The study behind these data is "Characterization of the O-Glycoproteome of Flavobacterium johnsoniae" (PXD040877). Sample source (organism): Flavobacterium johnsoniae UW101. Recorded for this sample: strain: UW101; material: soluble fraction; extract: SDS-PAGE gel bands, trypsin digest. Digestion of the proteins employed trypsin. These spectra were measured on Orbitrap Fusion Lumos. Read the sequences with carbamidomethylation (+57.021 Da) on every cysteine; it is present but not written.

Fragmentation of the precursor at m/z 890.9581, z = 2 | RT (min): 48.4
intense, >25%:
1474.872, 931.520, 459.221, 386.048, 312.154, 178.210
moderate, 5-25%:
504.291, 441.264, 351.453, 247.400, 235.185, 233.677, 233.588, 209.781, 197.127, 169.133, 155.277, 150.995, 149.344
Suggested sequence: unidentified
Precursor neutral mass: 1779.902 Da